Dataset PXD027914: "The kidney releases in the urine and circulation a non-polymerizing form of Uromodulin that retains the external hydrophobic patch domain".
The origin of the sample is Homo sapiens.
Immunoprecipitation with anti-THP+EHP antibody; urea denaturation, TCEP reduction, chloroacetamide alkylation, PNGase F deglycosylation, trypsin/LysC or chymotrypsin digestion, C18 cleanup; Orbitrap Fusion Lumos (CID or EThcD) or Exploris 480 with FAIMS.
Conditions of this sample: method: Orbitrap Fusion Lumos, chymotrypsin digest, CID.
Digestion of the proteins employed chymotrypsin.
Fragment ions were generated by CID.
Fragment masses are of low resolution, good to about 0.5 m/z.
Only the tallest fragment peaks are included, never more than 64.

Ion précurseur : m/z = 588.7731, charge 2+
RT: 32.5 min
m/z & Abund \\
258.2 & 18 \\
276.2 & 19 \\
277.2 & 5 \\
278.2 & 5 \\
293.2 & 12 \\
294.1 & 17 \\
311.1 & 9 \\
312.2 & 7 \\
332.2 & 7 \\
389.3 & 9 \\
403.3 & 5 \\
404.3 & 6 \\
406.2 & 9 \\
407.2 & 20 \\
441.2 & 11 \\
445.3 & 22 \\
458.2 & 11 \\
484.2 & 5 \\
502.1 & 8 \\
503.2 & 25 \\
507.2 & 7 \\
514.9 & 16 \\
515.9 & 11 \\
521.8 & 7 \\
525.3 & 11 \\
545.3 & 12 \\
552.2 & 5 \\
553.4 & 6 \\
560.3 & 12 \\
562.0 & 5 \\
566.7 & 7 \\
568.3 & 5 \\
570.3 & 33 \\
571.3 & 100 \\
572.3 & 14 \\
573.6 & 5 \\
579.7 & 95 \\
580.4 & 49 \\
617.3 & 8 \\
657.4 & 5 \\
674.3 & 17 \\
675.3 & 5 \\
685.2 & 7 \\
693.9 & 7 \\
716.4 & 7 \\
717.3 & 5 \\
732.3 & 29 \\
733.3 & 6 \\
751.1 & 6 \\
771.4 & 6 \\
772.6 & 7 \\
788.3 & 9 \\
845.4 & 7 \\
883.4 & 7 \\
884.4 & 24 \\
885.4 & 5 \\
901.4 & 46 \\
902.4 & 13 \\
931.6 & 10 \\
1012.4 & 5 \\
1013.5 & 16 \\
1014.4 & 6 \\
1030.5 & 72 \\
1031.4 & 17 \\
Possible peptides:
* TTEIDNNIEQ, 99%
Formula: C47H77N13O22
Calculated mass: 1175.5306 Da
Explained intensity: 52%
Backbone bonds with an ion: 7 of 9
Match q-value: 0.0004
Source protein: Keratin, type I cytoskeletal 10 (KRT10, P13645)
Observed mass: 1175.532 Da
Specificity: one end was not made by the enzyme
Residues whose order the peaks leave open: T1-E3
Peaks accounted for: 276.2: y2, 389.3: y3, 503.2: y4, 617.3: y5, 732.3: y6, 845.4: y7, 332.2: b3, 445.3: b4, 560.3: b5, 674.3: b6, 788.3: b7, 901.4: b8, 1030.5: b9, 258.2: y2-H2O, 657.4: b6-NH3, 771.4: b7-NH3, 883.4: b8-H2O, 884.4: b8-NH3, 1012.4: b9-H2O, 1013.5: b9-NH3, 579.7: p-H2O^2, 675.3: b6 M+1, 733.3: y6 M+1, 885.4: b8-NH3 M+1, 902.4: b8 M+1, 1014.4: b9-NH3 M+1, 1031.4: b9 M+1